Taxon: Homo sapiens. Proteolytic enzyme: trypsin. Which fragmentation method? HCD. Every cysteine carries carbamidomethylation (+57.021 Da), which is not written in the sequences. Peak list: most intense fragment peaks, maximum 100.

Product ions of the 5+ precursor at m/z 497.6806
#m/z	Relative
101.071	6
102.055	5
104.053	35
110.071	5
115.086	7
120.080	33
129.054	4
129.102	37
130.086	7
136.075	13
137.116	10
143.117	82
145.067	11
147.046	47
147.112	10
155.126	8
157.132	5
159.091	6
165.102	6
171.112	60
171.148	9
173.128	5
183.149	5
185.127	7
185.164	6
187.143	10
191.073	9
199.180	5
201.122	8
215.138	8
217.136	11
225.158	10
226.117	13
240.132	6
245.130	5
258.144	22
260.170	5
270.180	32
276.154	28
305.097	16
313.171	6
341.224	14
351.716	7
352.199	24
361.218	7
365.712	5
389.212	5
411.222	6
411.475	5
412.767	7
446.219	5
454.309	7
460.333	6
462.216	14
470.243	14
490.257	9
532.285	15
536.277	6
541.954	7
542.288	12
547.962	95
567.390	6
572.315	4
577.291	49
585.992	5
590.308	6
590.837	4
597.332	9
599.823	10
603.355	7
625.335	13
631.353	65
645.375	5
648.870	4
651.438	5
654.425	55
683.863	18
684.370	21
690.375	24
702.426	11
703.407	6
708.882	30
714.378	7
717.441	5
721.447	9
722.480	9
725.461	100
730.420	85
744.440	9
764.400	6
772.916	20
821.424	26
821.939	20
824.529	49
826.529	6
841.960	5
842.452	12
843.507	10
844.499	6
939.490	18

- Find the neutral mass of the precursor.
  Subtract 1.00728 from the m/z and multiply the result by 5: 2483.367 Da.

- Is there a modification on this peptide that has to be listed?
  None to report.

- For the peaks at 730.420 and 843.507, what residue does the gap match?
  Delta = 113.087; match: leucine or isoleucine (L/I) (residue mass 113.084).

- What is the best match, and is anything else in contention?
  VVRFEVIPQSIRLEDLKADEK
Certainty: 0.99

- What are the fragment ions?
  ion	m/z
y1	147.112
y2	276.154
y4	462.216
y5	590.308
y6(2+)	352.199
y12(2+)	708.882
y13(2+)	772.916
y14(3+)	547.962
b5	631.353
b6	730.420
b6(2+)	365.712
b7	843.507
y1-H2O	129.102
y1-NH3	130.086
y2-H2O	258.144
y10-H2O(2+)	599.823
y13-NH3(2+)	764.400
a2	171.148
a5	603.355
a6	702.426
internal VRFE	532.285
Imm-Q	101.071
Imm-E	102.055
Imm-F	120.080

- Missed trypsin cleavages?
  Missed cleavage count: 3; located after R3, R12 and K17.